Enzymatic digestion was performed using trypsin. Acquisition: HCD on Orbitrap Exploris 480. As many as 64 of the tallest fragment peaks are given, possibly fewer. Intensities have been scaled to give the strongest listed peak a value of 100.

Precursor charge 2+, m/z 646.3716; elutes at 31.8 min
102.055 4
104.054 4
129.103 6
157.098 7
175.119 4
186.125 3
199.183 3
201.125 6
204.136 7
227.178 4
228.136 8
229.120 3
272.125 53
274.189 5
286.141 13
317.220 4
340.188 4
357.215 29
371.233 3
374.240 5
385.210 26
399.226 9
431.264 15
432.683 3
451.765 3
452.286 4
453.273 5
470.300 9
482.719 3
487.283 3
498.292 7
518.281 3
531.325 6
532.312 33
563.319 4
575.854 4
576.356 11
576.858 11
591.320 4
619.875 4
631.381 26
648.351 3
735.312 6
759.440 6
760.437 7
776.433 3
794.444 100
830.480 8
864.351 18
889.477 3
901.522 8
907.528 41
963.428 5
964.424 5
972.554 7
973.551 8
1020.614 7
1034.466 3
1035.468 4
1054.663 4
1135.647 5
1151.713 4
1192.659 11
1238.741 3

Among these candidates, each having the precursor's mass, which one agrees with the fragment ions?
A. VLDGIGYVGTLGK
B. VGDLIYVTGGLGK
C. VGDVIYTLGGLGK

B: VGDLIYVTGGLGK.

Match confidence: near certain, 99%
Peaks accounted for:
  129.103 a2
  157.098 b2
  186.125 y2-H2O
  199.183 int LI-CO
  201.125 int VT
  204.136 y2
  227.178 int LI
  228.136 int GGL
  229.120 int DL
  272.125 b3
  286.141 int GDL
  317.220 y3
  357.215 y4-NH3
  374.240 y4
  385.210 b4
  399.226 int GDLI
  431.264 y5
  470.300 a5
  498.292 b5
  532.312 y6
  631.381 y7
  776.433 y8-H2O
  794.444 y8
  907.528 y9
  1020.614 y10
  1135.647 y11
  1192.659 y12
Probably mixed in: DRNYGEEVAAAIDKEVR, charge 3, m/z 645.66; its peaks: y1 175.119, y2 274.189, y4 531.325, b6 735.312, y6 759.440, y7 830.480, b7 864.351, y9 972.554